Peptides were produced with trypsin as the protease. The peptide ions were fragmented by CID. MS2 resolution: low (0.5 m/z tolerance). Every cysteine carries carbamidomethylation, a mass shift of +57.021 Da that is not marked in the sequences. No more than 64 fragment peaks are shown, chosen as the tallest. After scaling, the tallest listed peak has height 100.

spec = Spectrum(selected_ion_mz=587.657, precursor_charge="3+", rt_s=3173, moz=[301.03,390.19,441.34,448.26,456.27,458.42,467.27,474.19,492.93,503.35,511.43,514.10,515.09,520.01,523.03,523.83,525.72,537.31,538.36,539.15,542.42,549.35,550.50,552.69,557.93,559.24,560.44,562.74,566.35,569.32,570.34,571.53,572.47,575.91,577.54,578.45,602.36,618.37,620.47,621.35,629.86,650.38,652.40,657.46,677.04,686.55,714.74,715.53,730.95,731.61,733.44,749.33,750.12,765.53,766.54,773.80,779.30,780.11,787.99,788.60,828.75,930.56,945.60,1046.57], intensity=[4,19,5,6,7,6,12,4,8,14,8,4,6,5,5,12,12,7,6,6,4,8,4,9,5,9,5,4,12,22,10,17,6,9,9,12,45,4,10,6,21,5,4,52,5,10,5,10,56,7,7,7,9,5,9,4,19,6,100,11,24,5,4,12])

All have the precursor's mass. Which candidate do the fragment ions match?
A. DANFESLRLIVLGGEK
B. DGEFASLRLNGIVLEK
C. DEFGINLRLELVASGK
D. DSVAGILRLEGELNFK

Option A.

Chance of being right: 99%
Ions assigned:
* 390.19 = y4
* 503.35 = y5
* 602.36 = y6
* 715.53 = y7
* 492.93 = y9++
* 657.46 = y12++
* 730.95 = y13++
* 787.99 = y14++
* 525.72 = y14+++
* 448.26 = b4
* 467.27 = b8++
* 1046.57 = b9
* 523.83 = b9++
* 629.86 = b11++
* 686.55 = b12++
* 559.24 = b5-H2O
* 571.53 = b10-H2O++